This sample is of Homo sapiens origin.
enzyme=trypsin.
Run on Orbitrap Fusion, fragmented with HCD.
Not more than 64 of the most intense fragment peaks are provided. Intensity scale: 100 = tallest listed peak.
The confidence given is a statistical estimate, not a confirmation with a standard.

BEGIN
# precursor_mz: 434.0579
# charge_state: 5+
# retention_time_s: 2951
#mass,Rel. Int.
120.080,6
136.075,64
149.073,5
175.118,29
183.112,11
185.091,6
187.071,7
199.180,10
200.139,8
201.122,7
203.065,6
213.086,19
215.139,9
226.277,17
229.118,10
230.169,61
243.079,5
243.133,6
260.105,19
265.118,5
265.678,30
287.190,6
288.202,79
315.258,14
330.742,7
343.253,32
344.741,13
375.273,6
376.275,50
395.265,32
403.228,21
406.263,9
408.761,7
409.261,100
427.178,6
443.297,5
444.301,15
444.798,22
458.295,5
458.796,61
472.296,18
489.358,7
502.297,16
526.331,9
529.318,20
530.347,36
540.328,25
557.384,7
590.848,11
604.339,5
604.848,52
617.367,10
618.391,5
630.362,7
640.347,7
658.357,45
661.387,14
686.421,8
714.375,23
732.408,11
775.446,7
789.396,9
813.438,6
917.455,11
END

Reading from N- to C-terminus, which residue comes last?
Lysine [K].

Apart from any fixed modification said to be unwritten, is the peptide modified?
Yes. Present: a TMT 6/10/11-plex tag on the N-terminus, a TMT 6/10/11-plex tag on K2 and a TMT 6/10/11-plex tag on K13.

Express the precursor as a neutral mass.
(m/z − 1.00728) × 5 = 2165.253 Da.

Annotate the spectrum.
mz,ion
409.261,b3++
136.075,Y immonium
230.169,tag ion
458.796,b4++
604.848,b6++
376.275,y1+
530.347,y3+
265.678,y3++
540.328,b5++
661.387,b7++
344.741,b2++
732.408,y5+
775.446,b9++

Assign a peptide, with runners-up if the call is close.
[TMT6plex]-TK[TMT6plex]EVYELLDSPGK[TMT6plex] (secure)

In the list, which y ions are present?
y1, y3 and y5.

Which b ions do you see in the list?
b2, b3, b4, b5, b6, b7 and b9.

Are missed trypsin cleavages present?
1 altogether: after K2.